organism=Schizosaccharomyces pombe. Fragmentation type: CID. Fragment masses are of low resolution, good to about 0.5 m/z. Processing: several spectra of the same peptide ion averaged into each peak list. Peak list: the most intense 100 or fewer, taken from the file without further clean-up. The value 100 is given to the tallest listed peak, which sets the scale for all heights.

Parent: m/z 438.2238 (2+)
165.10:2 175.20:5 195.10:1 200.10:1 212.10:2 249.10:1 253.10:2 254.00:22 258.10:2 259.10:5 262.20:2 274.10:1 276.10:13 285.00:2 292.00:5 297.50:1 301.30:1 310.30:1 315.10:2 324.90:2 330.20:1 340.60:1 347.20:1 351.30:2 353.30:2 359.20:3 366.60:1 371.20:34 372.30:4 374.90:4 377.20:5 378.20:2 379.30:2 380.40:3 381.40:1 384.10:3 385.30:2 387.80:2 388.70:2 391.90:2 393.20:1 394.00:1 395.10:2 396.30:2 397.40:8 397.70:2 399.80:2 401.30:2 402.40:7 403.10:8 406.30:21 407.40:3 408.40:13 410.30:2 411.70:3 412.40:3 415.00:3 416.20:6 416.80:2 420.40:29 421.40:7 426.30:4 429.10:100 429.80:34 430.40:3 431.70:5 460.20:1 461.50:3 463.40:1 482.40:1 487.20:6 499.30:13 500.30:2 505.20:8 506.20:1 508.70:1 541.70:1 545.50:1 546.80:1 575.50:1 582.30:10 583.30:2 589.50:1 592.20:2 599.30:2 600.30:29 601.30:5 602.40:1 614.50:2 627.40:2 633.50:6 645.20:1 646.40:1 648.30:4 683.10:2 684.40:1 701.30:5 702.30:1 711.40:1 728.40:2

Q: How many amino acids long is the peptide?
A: Number of residues: 7.

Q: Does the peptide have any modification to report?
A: Yes. Modification list: oxidation on M1.

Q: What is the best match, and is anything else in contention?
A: M[Oxidation]QTQPVR
Probability correct: 99%
Also possible: -

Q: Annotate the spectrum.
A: 175.20 y1, 371.20 y3, 499.30 y4, 600.30 y5, 276.10 b2, 377.20 b3, 505.20 b4, 701.30 b6, 582.30 y5-H2O, 258.10 b2-H2O, 259.10 b2-NH3, 359.20 b3-H2O, 487.20 b4-H2O, 429.10 p-H2O 2+, 372.30 y3 iso1, 378.20 b3 iso1, 500.30 y4 iso1, 506.20 b4 iso1, 601.30 y5 iso1, 702.30 b6 iso1

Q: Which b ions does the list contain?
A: b2, b3, b4 and b6.